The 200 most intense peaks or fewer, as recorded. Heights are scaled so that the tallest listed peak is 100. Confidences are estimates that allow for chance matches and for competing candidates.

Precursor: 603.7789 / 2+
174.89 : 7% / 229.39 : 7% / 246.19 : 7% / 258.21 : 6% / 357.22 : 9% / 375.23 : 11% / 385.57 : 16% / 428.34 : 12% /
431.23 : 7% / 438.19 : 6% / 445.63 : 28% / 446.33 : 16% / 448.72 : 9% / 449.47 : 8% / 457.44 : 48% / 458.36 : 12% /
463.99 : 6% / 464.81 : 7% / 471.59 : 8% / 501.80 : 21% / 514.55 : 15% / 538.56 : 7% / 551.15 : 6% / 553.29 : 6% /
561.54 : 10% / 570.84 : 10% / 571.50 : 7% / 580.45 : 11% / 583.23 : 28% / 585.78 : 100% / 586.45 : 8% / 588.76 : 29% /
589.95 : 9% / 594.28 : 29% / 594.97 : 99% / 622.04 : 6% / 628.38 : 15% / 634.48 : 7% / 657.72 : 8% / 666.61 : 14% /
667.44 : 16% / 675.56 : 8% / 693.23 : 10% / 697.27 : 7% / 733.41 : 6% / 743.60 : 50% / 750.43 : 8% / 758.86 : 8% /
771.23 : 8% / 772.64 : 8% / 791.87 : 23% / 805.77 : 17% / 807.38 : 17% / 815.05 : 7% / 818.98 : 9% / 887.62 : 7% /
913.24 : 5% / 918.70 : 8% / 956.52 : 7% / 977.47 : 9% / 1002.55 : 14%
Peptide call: GFSTADGGGGPGAR
How sure: near certain
Intensity explained: 38% | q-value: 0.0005 | Organism: Homo sapiens | Measured neutral mass: 1205.543 Da
Explained peaks: 246.19 y2 | 457.44 y5 | 514.55 y6 | 571.50 y7 | 628.38 y8 | 743.60 y9 | 1002.55 y12 | 501.80 y12++ | 693.23 b8 | 750.43 b9 | 807.38 b10 | 553.29 y7-H2O | 375.23 b4-H2O | 446.33 b5-H2O | 594.97 precursor-H2O++ | 458.36 y5 13C

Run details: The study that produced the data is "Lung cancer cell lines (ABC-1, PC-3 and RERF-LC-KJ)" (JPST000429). The sample was taken from Homo sapiens. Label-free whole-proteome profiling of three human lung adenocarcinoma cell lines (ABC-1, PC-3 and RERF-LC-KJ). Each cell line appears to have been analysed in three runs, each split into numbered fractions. Sample details: strain: PC-3; material: cells; health: lung adenocarcinoma. The sample was digested using trypsin. Run on LTQ Orbitrap, fragmented with CID. Fragment m/z values are accurate only to about 0.5.